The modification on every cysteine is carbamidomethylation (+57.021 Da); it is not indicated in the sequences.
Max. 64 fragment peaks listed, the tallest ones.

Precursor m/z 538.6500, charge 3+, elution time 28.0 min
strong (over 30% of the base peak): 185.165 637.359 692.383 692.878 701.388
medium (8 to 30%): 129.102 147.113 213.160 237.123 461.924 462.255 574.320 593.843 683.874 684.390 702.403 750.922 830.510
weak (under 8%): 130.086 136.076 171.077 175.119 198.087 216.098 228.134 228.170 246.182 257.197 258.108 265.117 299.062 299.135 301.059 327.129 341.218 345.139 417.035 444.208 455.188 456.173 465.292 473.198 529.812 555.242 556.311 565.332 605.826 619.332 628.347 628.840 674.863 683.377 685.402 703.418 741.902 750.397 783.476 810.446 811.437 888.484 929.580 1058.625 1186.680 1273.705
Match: LVQSGAEVKKPGSSVK - fairly confident
Modified residues: none | Molecular formula: C70H124N20O23 | Theoretical neutral mass: 1612.9148 Da | Mass error: +8.3 ppm | Share of listed intensity explained: 74% | Backbone bonds with an ion: 11 of 15 | Residues the ladder does not order: P11-S14
Interpreted peaks:
- 147.113: y1
- 246.182: y2
- 574.320: y6
- 830.510: y8
- 929.580: y9
- 465.292: y9++
- 1058.625: y10
- 529.812: y10++
- 565.332: y11++
- 1186.680: y12
- 593.843: y12++
- 1273.705: y13
- 637.359: y13++
- 701.388: y14++
- 750.922: y15++
- 213.160: b2
- 341.218: b3
- 556.311: b6
- 129.102: y1-H2O
- 130.086: y1-NH3
- 228.170: y2-H2O
- 628.840: y13-NH3++
- 692.383: y14-H2O++
- 692.878: y14-NH3++
- 185.165: a2
- 198.087: internal-QS-H2O
- 216.098: internal-QS
- 228.134: internal-VQ
- 257.197: internal-KK
- 258.108: internal-GAE
- 345.139: internal-SGAE

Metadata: The material is from Homo sapiens. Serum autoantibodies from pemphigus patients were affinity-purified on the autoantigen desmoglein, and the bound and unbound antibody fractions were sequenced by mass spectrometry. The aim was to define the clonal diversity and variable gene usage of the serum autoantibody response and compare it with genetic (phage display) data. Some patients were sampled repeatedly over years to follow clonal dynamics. Experimental condition: material: serum antibodies; clinical group: pemphigus; extract: desmoglein affinity-purified (bound) fraction; method: LC-MS/MS, Q Exactive Plus. The spectra were recorded with HCD fragmentation.